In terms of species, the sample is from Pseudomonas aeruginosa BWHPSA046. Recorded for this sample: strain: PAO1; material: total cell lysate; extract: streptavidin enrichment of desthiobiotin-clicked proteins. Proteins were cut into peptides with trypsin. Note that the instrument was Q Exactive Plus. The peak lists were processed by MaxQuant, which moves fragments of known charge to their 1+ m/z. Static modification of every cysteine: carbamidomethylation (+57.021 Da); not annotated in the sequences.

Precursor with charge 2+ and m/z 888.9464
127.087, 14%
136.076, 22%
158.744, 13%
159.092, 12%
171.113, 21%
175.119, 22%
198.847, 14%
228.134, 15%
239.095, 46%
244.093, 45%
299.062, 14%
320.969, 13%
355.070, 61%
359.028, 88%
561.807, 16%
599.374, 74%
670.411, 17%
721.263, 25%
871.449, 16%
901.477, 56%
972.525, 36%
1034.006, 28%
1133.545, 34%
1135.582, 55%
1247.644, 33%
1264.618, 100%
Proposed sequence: GIENVEYACAAPEILK
Confidence: strong
Modified residues: only the fixed ones
Chemical formula: C78H125N19O26S
Monoisotopic mass: 1775.8764 Da
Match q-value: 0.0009
Organism: Pseudomonas aeruginosa
Residues the ladder does not order: G1-I2, E3-V5, Y7-A8, C9-A10, P12-K16
Labelled peaks: immonium Y at 136.076 | b2 at 171.113 | int EN at 244.093 | y5 at 599.374 | y6 at 670.411 | y8 at 901.477 | y10 at 1135.582 | y11 at 1264.618